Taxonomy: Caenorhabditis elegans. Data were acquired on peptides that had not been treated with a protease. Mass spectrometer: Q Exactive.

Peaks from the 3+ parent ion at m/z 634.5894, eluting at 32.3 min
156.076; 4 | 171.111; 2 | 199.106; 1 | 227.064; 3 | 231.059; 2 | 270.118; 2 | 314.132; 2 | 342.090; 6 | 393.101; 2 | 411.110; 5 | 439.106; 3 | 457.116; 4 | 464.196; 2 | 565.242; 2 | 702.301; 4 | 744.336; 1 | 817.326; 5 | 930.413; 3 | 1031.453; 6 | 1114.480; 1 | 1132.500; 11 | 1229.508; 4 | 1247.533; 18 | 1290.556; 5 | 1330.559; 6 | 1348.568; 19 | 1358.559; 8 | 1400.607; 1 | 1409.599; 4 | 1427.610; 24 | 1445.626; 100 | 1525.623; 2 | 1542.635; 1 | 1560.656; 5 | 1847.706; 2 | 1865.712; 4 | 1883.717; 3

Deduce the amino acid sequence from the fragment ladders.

The precursor is at m/z 634.5894, its charge is 3+, and its neutral mass is 1900.746 Da.

y ladder, read from the C-terminal end, beginning with water plus a proton (19.018):
y1 156.076: +137.058 = H
y2 270.118: +114.042 = N
y4 464.196: +194.078 = a mass that would fit G + H
y5 565.242: +101.046 = T
y6 702.301: +137.059 = H
y7 817.326: +115.025 = D
y8 930.413: +113.087 = L/I
y9 1031.453: +101.040 = T
y10 1132.500: +101.047 = T
y11 1247.533: +115.033 = D
y12 1348.568: +101.035 = T
y13 1445.626: +97.058 = P
y14 1560.656: +115.030 = D
Gap from the last y ion to MH+: 341.10 = unidentified residues

Starting from a proton (1.007), the b series reads from the N-terminus:
b ion 227.064: +226.057 = unidentified residues
b ion 342.090: +115.026 = D
b ion 457.116: +115.026 = D

These singly charged ions give only part of the sequence: <226.057>DDPTDTTLDHT<194.078>NH. Read L as L or I.

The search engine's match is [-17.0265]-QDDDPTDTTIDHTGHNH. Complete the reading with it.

The gap of 226.057 is [-17.0265]-QD, calculated 226.059.
The gap of 194.078 is GH, calculated 194.080.
Peptide mass: 1900.746 Da (calculated).

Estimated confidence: 0.99
What each peak is: 156.076: y1; 171.111: PT-CO internal; 199.106: PT internal; 227.064: b2; 231.059: DD internal; 270.118: y2; 314.132: DPT internal; 342.090: b3; 439.106: b4-H2O; 457.116: b4; 464.196: y4; 565.242: y5; 702.301: y6; 817.326: y7; 930.413: y8; 1031.453: y9; 1132.500: y10; 1229.508: y11-H2O; 1247.533: y11; 1330.559: y12-H2O; 1348.568: y12; 1427.610: y13-H2O; 1445.626: y13; 1542.635: y14-H2O; 1560.656: y14